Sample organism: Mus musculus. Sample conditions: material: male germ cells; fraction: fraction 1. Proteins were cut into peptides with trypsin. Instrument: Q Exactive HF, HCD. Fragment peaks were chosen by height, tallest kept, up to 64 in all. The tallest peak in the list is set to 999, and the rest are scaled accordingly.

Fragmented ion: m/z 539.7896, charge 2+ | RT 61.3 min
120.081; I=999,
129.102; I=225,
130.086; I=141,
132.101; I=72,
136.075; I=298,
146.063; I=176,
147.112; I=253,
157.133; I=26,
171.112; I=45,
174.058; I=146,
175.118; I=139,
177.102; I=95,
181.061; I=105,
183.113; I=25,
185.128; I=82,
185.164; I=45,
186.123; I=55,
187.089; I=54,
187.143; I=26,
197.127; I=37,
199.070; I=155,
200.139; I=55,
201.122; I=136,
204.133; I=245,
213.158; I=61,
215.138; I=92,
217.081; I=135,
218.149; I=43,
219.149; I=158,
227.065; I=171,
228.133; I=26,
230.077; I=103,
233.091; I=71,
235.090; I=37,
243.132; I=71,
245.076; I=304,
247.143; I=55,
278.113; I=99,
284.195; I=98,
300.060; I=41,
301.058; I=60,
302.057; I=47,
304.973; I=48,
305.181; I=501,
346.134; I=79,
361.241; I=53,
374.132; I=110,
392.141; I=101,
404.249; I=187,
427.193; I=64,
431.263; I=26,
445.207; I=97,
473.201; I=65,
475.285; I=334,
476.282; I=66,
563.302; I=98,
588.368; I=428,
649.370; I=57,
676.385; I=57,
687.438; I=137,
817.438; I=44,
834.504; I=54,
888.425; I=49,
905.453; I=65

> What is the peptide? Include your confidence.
{"EDFVLAVTGK": "99%"}

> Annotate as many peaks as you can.
120.08: immonium F; 129.10: y1-H2O; 130.09: y1-NH3; 147.11: y1; 157.13: int(LA-CO); 171.11: int(AV); 183.11: int(VT-H2O); 185.13: int(LA); 185.16: int(VL-CO); 186.12: y2-H2O; 201.12: int(VT); 204.13: y2; 213.16: int(VL); 217.08: a2; 219.15: int(FV-CO); 227.07: b2-H2O; 245.08: b2; 247.14: int(FV); 284.20: int(VLA); 305.18: y3; 374.13: b3-H2O; 392.14: b3; 404.25: y4; 431.26: int(FVLA); 473.20: b4-H2O; 475.29: y5; 588.37: y6; 687.44: y7; 834.50: y8

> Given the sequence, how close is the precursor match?
Theoretical m/z = 539.7926, thus error = -5.5 ppm.

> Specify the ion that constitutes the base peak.
The peak at m/z 120.081 is the ion immonium F, which here means the immonium ion of phenylalanine.

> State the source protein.
Nuclear factor 1 C-type (Nfic, P70255), residues 90 to 99.

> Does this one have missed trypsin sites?
Missed sites: 0.